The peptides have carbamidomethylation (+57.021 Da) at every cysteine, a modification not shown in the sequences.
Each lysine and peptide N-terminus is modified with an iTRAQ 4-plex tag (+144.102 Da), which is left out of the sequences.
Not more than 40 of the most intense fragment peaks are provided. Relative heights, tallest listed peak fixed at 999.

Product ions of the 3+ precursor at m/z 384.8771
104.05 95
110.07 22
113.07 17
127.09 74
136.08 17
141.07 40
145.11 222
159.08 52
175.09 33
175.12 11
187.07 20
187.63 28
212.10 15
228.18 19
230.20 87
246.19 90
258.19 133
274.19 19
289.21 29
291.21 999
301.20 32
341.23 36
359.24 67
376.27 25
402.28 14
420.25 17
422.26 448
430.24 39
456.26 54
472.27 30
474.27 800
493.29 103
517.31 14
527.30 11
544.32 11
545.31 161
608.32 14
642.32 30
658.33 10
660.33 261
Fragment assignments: y1 at 291.21, y2 at 422.26, y3 at 493.29, y4 at 608.32, b1 at 258.19, b2 at 359.24, b3 at 474.27, b4 at 545.31, b5 at 660.33, y1-NH3 at 274.19, b2-H2O at 341.23, b3-H2O at 456.26, b4-H2O at 527.30, b5-H2O at 642.32, a1 at 230.20, a4 at 517.31, internal DA-CO at 159.08, internal DA at 187.07, immonium M at 104.05, tag ion at 145.11
ID: LTDADAMK 99%
Bonds covered: 7 of 7 | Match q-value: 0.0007 | Protein match: ATP synthase F(1) complex subunit alpha, mitochondrial (Atp5f1a, Q03265) | Protein positions: 263-270 | Organism: Mus musculus | Neutral mass: 1151.609 Da | Order not fixed by the main ion series: none

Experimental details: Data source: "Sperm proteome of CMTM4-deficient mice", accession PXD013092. The biological material was derived from Mus musculus. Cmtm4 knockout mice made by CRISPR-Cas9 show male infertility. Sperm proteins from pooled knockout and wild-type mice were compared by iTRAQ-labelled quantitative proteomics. Experimental condition: material: sperm; itraq mix: Cmtm4 knockout and wild type. Peptides were generated by digestion with trypsin. Instrument | Q Exactive.